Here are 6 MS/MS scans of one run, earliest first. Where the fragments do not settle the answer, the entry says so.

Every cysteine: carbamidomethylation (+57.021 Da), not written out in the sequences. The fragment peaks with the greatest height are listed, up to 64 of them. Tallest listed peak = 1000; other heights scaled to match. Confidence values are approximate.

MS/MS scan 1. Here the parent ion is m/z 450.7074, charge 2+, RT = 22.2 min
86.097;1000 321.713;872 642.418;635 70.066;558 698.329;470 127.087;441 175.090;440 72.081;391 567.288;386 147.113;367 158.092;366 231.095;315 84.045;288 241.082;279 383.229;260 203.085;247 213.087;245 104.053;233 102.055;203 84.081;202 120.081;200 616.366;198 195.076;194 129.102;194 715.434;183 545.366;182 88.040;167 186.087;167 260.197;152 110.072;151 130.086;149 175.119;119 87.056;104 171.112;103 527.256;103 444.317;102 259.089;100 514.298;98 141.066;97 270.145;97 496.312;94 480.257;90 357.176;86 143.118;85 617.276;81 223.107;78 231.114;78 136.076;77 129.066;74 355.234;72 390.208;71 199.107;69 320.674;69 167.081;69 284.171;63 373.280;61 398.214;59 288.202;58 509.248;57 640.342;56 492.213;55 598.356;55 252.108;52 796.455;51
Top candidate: AMMSTGFR
P(correct): 75%
Neutral mass: 899.400 Da
Explained peaks: y1 (175.119) | y4 (480.257) | y5 (567.288) | y6 (698.329) | b2 (203.085) | y1-NH3 (158.092) | a2 (175.090) | imm. M (104.053) | imm. F (120.081)
Looks chimeric with: EEPTALIK [z=2] - y1 (147.113) | y2 (260.197) | y3 (373.280) | y4 (444.317) | y5 (545.366) | y6 (642.418)

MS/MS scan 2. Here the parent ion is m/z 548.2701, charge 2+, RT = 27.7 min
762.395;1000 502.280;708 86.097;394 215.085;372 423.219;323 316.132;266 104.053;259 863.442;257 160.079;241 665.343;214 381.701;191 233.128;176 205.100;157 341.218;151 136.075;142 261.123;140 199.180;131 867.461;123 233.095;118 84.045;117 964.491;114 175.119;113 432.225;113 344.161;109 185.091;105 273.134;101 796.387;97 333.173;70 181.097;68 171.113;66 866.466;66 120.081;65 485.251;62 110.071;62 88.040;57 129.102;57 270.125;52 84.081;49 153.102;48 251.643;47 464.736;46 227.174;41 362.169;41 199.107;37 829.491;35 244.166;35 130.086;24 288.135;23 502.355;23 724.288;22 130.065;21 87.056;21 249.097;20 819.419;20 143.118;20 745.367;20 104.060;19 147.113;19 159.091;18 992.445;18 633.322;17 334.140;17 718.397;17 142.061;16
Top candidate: not identified
Neutral mass: 1094.526 Da

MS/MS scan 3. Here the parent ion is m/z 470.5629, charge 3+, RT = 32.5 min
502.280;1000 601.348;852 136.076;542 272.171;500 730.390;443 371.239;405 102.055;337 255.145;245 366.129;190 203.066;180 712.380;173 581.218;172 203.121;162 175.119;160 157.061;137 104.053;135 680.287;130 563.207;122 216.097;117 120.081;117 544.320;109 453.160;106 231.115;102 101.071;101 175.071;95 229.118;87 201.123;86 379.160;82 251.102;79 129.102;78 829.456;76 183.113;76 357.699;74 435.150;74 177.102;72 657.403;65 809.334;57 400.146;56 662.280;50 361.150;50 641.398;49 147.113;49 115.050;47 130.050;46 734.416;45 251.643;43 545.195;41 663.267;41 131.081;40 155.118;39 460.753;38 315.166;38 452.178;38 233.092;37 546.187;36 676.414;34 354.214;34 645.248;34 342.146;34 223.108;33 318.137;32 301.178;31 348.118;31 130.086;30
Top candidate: no confident match
Neutral mass: 1408.667 Da

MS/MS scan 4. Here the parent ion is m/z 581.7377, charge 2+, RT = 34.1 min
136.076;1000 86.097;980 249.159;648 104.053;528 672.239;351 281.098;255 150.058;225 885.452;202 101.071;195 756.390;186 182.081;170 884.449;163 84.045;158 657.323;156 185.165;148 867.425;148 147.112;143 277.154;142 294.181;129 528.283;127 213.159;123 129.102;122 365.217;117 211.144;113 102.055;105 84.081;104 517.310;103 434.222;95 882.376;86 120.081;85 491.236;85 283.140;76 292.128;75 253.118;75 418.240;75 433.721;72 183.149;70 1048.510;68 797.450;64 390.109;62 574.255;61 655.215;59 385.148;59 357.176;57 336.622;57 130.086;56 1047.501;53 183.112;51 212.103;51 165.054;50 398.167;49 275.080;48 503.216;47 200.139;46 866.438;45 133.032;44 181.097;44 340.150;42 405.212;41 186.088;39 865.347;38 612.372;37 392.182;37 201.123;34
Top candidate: no reliable match
Neutral mass: 1161.461 Da

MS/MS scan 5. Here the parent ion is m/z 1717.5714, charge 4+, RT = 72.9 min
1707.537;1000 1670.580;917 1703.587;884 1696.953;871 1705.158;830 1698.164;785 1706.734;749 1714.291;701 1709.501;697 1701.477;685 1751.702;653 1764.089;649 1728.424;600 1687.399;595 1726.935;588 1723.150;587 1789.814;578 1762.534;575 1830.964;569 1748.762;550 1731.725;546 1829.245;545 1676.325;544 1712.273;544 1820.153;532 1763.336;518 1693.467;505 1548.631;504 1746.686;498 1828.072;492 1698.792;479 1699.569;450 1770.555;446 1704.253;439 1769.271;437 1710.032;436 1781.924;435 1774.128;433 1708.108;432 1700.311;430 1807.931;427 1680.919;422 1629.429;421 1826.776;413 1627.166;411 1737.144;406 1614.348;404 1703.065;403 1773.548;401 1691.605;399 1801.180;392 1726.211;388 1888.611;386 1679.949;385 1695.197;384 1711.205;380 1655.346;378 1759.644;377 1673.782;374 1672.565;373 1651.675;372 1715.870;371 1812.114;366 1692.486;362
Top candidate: unknown
Neutral mass: 6866.256 Da

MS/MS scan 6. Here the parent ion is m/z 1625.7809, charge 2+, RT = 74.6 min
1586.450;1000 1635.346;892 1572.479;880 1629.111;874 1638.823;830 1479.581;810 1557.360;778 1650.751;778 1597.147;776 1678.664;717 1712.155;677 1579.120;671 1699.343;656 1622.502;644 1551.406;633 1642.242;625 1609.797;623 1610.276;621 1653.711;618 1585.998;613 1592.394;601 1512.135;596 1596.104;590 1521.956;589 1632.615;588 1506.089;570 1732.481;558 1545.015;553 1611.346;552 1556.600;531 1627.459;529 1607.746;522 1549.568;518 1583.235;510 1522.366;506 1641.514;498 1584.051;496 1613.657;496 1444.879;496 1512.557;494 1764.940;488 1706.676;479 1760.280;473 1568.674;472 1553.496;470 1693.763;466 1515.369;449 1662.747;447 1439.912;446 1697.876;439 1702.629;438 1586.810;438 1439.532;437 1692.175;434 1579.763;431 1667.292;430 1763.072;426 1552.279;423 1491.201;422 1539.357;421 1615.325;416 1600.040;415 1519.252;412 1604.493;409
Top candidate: unidentified
Neutral mass: 3249.547 Da

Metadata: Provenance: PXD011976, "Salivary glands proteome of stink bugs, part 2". Biological source: Nezara viridula. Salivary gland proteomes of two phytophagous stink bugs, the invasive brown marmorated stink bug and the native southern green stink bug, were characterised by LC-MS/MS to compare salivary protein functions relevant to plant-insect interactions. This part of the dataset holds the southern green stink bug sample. Experimental condition: material: salivary glands; sex and stage: mature female; extract: soluble protein extract, trypsin digest. enzyme=trypsin. Instrument of acquisition: Q Exactive Plus.